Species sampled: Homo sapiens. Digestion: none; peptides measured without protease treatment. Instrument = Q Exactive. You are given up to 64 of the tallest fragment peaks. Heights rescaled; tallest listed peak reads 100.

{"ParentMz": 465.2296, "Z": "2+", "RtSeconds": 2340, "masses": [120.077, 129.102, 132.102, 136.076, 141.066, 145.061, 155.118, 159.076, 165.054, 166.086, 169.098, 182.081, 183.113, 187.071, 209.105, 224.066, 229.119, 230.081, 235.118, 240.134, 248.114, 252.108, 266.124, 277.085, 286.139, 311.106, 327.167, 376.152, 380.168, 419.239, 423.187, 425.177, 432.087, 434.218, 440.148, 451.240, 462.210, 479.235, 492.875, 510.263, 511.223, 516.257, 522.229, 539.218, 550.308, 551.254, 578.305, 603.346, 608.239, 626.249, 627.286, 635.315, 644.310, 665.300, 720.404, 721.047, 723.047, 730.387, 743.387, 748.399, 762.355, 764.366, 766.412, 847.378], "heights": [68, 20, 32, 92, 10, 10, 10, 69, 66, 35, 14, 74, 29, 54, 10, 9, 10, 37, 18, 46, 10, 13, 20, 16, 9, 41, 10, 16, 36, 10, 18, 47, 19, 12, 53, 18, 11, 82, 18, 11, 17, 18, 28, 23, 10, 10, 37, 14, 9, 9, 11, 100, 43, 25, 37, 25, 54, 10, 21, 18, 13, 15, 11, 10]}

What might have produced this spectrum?
- DAVGAHNVF [0.99]

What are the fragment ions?
166.086 -> y1 +F; 516.257 -> y4 +HNV; 644.310 -> y6 +GA; 743.387 -> y7 +V; 187.071 -> b2 +DA; 286.139 -> b3 +V; 551.254 -> b6 +GAH; 665.300 -> b7 +N; 764.366 -> b8 +V; 627.286 -> y6-NH3; 159.076 -> a2

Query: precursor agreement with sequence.
The theoretical value, m/z 465.2274, yields a relative error of +4.7 ppm.

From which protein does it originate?
Protein FAN (NSMAF, Q92636), residues 522 to 530.